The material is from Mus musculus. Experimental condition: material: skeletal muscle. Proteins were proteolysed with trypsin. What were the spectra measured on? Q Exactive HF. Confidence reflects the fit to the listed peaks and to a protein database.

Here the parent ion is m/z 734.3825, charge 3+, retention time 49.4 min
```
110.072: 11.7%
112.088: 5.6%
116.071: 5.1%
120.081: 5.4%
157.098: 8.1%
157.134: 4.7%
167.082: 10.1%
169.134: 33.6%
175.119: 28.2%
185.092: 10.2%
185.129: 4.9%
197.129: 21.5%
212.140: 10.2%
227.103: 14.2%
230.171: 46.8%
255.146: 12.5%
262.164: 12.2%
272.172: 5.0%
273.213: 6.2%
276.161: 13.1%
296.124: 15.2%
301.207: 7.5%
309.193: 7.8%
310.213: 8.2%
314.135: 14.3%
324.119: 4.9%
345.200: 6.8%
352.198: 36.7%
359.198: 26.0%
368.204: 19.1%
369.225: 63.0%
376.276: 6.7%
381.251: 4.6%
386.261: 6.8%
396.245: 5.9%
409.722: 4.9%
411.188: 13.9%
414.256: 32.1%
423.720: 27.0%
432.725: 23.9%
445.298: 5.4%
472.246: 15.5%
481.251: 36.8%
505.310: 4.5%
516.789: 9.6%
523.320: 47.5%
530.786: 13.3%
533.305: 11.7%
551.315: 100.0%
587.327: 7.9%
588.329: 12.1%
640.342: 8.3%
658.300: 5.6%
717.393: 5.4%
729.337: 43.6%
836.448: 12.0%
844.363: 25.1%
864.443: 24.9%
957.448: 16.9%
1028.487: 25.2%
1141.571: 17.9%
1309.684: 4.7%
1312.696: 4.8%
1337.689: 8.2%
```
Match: (tmt)-PSHPSEPVLAIDAC(cam)EPPR 99%
PTMs: a TMT 6/10/11-plex tag on the N-terminus and carbamidomethylation on C14
Elemental formula: C93[13C]4H154N25[15N]O30S
Theoretical neutral mass: 2200.1149 Da
Error: +4.9 ppm
Explained intensity: 88%
Bond coverage: 14 of 17
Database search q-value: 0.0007
Organism: Mus musculus
Residues whose order the peaks leave open: P1-S2, P4-S5, C14-E15
Peak identities: 551.315 b3, 369.225 y3, 523.320 a3, 230.171 whole tag, 729.337 y6, 481.251 b7(2+), 352.198 y3-NH3, 169.134 internal PV-CO, 414.256 b2, 175.119 y1, 423.720 b6-H2O(2+), 359.198 b5-H2O(2+), 1028.487 y9, 844.363 y7, 864.443 b6, 432.725 b6(2+), 197.129 internal PV, 368.204 b5(2+), 1141.571 y10, 957.448 y8, 472.246 b7-H2O(2+), 296.124 internal PSE-H2O, 314.135 internal PSE, 227.103 internal EP, 411.188 internal PSEP, 530.786 b8(2+), 276.161 b3(2+), 255.146 y2-NH3, 836.448 a6, 110.072 immonium H, 533.305 b3-H2O, 185.092 internal PS, 167.082 internal PS-H2O, 310.213 internal PVL, 1337.689 y12, 157.098 internal PS-CO, 587.327 b9(2+), 386.261 a2, 396.245 b2-H2O, 658.300 y5, 112.088 immonium R-NH3, 717.393 b5-H2O, 272.172 y2, 185.129 internal LA, 157.134 internal LA-CO, 381.251 internal PVLA